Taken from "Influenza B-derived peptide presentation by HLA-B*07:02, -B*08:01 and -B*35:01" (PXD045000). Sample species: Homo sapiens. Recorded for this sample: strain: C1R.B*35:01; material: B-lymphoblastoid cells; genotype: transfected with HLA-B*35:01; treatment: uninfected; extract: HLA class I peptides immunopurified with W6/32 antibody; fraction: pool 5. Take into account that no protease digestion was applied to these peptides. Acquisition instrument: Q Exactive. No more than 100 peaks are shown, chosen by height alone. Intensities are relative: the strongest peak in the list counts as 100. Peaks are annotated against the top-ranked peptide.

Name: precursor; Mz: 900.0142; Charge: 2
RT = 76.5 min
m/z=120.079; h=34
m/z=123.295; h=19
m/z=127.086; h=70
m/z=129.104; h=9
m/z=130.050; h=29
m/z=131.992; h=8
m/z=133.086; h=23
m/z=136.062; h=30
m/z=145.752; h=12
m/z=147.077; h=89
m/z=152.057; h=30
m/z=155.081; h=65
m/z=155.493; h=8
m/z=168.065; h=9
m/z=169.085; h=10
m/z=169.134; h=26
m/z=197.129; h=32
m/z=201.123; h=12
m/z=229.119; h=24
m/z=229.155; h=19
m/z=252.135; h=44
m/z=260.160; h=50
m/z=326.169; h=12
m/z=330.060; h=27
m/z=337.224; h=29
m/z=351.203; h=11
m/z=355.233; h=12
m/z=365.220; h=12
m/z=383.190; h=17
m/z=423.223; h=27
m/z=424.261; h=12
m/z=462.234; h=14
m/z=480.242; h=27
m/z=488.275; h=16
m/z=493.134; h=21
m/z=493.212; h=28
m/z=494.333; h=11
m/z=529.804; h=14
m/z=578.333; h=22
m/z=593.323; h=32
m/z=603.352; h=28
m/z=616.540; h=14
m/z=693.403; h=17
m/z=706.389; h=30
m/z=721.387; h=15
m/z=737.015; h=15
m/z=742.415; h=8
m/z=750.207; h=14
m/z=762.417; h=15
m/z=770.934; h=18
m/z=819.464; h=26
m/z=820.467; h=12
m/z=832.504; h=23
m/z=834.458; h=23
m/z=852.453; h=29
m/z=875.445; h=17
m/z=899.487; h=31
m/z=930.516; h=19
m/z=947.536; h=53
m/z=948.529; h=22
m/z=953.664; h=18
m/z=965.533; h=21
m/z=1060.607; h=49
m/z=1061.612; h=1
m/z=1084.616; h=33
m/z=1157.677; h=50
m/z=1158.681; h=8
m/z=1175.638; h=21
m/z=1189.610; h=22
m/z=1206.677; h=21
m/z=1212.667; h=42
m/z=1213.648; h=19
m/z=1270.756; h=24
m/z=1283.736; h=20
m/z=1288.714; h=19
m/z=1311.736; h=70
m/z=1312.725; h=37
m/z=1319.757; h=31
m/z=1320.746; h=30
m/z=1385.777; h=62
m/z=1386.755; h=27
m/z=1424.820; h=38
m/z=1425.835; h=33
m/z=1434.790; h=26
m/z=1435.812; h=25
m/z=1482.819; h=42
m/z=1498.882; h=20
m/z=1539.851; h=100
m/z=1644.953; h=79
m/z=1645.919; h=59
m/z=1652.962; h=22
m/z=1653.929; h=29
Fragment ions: y1 = 147.077 | y2 = 260.160 | y4 = 488.275 | y7 = 852.453 | y8 = 965.533 | y10 = 1206.677 | y11 = 1319.757 | y12 = 1434.790 | y14 = 1644.953 | b2 = 155.081 | b3 = 252.135 | b4 = 365.220 | b5 = 480.242 | b6 = 593.323 | b7 = 721.387 | b8 = 834.458 | b10 = 1084.616 | b11 = 1212.667 | b12 = 1311.736 | b13 = 1424.820 | b14 = 1539.851 | b15 = 1652.962 | y1-NH3 = 130.050 | y8-H2O = 947.536 | y9-H2O = 1060.607 | b5-H2O = 462.234 | b9-NH3 = 930.516 | a2 = 127.086 | a4 = 337.224 | a12 = 1283.736 | int LD-CO = 201.123 | int LD = 229.119 | int PLD = 326.169 | int IQI = 355.233 | int PPLD = 423.223 | y9-H2O 13C = 1061.612 | b13 13C = 1425.835
Candidate: GPPLDIQILHQVLDLQ
Assignment confidence: very strong
Modifications: none; Chemical formula: C82H135N21O24; Monoisotopic mass: 1797.9989 Da; Precursor mass error: +8.3 ppm; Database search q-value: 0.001; Protein match: NPC intracellular cholesterol transporter 1 (NPC1, O15118); Protein positions: 432-447; Organism: Homo sapiens; Neutral mass: 1798.014 Da; Order not shown by the fragments: G1-P2